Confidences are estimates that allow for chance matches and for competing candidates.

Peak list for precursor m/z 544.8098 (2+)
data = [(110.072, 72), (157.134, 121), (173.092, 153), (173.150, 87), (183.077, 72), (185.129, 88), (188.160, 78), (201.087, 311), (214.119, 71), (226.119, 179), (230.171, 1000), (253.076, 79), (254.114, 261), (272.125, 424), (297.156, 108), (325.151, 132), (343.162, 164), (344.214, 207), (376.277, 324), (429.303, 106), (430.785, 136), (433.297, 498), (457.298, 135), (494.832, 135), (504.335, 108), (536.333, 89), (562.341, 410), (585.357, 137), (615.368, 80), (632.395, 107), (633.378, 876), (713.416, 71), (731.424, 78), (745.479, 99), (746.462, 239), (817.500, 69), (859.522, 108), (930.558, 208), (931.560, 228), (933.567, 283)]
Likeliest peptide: EAAAIAEGK[+229.1629] (confidence 0.99)
Modifications: a TMT 6/10/11-plex tag on K9
Elemental formula: C44[13C]4H82N11[15N]O16
Calculated monoisotopic mass: 1087.6076 Da
Bonds covered: 7 of 8
Source protein: Large ribosomal subunit protein eL8B (RPL8B, P29453)
Stretches of unproven order: E1-A2
Peaks accounted for: cleaved tag at 230.171, y4+ at 633.378, y2+ at 433.297, b3+ at 272.125, y3+ at 562.341, y1+ at 376.277, b2+ at 201.087, b3-H2O+ at 254.114, y5+ at 746.462, b4+ at 343.162, a2+ at 173.092, b4-H2O+ at 325.151, AI-CO internal at 157.134, AI internal at 185.129, y4-H2O+ at 615.368, b2-H2O+ at 183.077, AAA internal at 214.119, y6+ at 817.500

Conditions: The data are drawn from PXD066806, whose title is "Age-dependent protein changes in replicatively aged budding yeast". The sample derives from Saccharomyces cerevisiae. The proteins were cleaved with trypsin. These spectra were measured on Q Exactive.